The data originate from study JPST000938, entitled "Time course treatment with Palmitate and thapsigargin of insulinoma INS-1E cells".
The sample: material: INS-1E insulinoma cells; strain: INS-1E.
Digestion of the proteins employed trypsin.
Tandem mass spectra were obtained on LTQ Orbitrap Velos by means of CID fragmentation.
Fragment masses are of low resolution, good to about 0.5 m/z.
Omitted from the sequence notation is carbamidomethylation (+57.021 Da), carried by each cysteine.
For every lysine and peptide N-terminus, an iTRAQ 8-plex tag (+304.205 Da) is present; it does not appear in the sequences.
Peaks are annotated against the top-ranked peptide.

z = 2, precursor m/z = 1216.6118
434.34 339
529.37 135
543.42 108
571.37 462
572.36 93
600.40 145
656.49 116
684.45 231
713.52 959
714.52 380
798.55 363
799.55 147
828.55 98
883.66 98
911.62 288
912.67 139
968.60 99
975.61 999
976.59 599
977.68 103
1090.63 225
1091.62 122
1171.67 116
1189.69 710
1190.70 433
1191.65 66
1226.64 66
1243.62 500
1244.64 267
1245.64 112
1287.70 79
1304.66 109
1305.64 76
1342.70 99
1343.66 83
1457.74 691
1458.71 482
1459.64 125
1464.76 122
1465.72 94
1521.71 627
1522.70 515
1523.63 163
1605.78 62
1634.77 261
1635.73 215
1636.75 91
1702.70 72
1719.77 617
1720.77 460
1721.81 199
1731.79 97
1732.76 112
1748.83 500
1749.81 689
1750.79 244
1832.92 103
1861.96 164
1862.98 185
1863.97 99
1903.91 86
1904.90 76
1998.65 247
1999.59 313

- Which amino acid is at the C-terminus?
  That is arginine (R).

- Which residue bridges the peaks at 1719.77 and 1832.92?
  The two peaks differ by 113.15; this matches leucine or isoleucine (L/I), residue mass 113.08.

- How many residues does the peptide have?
  Number of residues: 19.

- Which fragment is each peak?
  975.61 y(9), 713.52 y(7), 1189.69 y(11), 1457.74 b(10), 1521.71 y(14), 1719.77 b(12), 976.59 y(9) 13C, 1522.70 y(14) 13C, 1243.62 b(8), 1748.83 y(16), 1458.71 b(10) 13C, 571.37 b(2), 1720.77 b(12) 13C, 1190.70 y(11) 13C, 714.52 y(7) 13C, 798.55 b(4), 434.34 b(1), 911.62 b(5), 1244.64 b(8) 13C, 1634.77 y(15), 684.45 b(3), 1090.63 y(10), 1635.73 y(15) 13C, 1862.98 y(17) 13C, 1861.96 y(17), 799.55 b(4) 13C, 600.40 y(6), 912.67 b(5) 13C, 529.37 y(5), 1091.62 y(10) 13C, 1464.76 y(13), 656.49 a(3), 1171.67 y(11)-H2O, 1732.76 y(16)-NH3 13C, 1304.66 y(12), 543.42 a(2), 1832.92 b(13), 968.60 b(6), 1342.70 b(9), 883.66 a(5), 828.55 y(8), 1731.79 y(16)-NH3, 1465.72 y(13) 13C, 572.36 b(2) 13C, 1903.91 b(14), 1343.66 b(9) 13C, 1287.70 y(12)-NH3, 1904.90 b(14) 13C, 1305.64 y(12) 13C, 1702.70 b(12)-NH3, 1226.64 b(8)-NH3

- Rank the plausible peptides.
  EHINLGCDVDFDIAGPSIR
Estimated probability: 0.99

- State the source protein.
  Non-selective voltage-gated ion channel VDAC1 (Vdac1, Q9Z2L0, Rattus norvegicus), residues 121 to 139.

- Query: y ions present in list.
  y5, y6, y7, y8, y9, y10, y11, y12, y13, y14, y15, y16 and y17.

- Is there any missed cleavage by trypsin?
  The peptide contains none.

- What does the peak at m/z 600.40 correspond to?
  The peak at m/z 600.40 is the ion y(6), which here means the last 6 residues (AGPSIR), charge 1+.